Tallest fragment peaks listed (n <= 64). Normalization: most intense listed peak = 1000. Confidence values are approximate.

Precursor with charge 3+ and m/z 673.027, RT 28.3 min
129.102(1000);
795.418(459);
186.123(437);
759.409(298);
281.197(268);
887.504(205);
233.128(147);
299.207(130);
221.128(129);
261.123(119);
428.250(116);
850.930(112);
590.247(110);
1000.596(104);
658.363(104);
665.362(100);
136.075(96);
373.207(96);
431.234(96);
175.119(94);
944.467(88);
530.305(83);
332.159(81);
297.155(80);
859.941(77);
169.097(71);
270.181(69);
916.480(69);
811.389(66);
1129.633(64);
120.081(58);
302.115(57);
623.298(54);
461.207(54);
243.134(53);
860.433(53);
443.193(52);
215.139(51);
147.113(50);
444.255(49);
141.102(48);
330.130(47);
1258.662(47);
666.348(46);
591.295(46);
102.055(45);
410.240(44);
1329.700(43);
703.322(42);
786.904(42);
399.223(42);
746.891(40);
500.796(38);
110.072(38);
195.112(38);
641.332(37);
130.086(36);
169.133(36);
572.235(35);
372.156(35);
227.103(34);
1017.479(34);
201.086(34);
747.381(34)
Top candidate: GKLEPYAEEIKTQVQQR
Match confidence: near certain
Modified residues: none | Chemical formula: C88H145N25O29 | Calculated mass: 2016.0640 Da | Explained intensity: 64% | Cleavages seen: 14 of 16 | Observed mass: 2016.059 Da | Order taken from the database: G1-K2
Fragment assignments: 175.119 -> y1, 431.234 -> y3, 530.305 -> y4, 658.363 -> y5, 887.504 -> y7, 444.255 -> y7++, 1000.596 -> y8, 500.796 -> y8++, 1129.633 -> y9, 1329.700 -> y11, 665.362 -> y11++, 746.891 -> y12++, 795.418 -> y13++, 859.941 -> y14++, 916.480 -> y15++, 186.123 -> b2, 299.207 -> b3, 428.250 -> b4, 759.409 -> b7, 1017.479 -> b9, 1258.662 -> b11, 641.332 -> y5-NH3, 786.904 -> y13-NH3++, 850.930 -> y14-H2O++, 169.097 -> b2-NH3, 281.197 -> b3-H2O, 141.102 -> b3-H2O++, 410.240 -> b4-H2O, 201.086 -> internal AE, 215.139 -> internal LE-CO, 227.103 -> internal EP, 233.128 -> internal PY-CO, 243.134 -> internal LE, 261.123 -> internal PY, 330.130 -> internal AEE, 332.159 -> internal PYA, 590.247 -> internal PYAEE, 102.055 -> immonium E, 136.075 -> immonium Y

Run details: The sample derives from Salmo salar. Recorded for this sample: material: blood serum. Proteolytic enzyme: trypsin. Setup: Q Exactive, HCD.